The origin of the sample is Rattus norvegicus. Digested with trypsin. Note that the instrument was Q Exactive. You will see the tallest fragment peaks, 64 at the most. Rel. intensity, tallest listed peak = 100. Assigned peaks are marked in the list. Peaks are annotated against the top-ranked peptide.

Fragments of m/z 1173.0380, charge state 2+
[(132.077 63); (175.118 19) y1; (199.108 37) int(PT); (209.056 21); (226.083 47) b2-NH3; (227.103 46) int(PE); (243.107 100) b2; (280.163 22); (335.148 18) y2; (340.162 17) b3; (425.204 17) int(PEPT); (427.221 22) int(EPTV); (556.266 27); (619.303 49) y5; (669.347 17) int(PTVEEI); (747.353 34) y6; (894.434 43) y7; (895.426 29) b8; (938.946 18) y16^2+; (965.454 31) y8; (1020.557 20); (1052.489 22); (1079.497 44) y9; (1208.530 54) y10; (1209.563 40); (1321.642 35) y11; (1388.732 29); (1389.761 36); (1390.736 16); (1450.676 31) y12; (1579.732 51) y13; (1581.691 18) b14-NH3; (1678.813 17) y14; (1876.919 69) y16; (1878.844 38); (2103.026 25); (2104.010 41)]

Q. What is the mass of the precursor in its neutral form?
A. Evaluating 2 × (m/z − 1.00728) gives 2344.061 Da.

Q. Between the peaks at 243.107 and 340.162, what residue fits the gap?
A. The separation is 97.055, consistent with proline (P) at residue mass 97.053.

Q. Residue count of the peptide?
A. Residue count: 20.

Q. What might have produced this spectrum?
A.
1. NQPEPTVEEIENAFQGNLC[Carbamidomethyl]R (99%)

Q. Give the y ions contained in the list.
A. y1, y2, y5, y6, y7, y8, y9, y10, y11, y12, y13, y14 and y16.